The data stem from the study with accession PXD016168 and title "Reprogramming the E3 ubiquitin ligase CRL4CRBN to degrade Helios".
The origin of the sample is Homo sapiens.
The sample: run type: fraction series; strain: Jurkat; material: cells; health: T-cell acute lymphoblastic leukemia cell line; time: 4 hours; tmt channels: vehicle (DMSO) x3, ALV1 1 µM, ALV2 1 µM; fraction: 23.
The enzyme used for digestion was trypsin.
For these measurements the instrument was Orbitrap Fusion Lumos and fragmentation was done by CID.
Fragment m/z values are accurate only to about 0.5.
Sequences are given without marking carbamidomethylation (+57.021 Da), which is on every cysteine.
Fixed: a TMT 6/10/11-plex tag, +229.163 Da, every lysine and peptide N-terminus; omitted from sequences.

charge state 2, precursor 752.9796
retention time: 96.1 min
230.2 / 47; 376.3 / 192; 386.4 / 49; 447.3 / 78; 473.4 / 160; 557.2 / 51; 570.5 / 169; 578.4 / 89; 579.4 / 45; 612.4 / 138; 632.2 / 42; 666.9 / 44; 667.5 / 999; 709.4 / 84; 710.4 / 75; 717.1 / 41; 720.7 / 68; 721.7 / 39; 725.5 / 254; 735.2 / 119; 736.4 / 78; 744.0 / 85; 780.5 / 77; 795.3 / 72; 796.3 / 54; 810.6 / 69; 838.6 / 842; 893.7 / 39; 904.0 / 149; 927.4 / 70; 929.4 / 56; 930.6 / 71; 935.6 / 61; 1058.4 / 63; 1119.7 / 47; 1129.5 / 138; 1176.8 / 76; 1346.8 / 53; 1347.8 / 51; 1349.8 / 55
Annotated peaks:
y(4)	667.5
b(6)	838.6
b(5)	725.5
y(1)	376.3
y(3)	570.5
y(2)	473.4
b(4)	612.4
precursor-H2O^2	744.0
y(6)^2	447.3
y(5)	780.5
y(9)	1176.8
a(6)	810.6
b(7)	935.6
b(2)	386.4
y(8)	1119.7
y(6)	893.7
Candidates:
1. VGPELLPPPK | 0.99
Calculated monoisotopic mass: 1503.9430 Da; Precursor mass error: +1.1 ppm; Explained intensity: 67%; Backbone bonds with an ion: 8 of 9; Source protein: DNA polymerase epsilon catalytic subunit A (POLE, Q07864); Location: 1541-1550; Organism: Homo sapiens; Observed mass: 1503.945 Da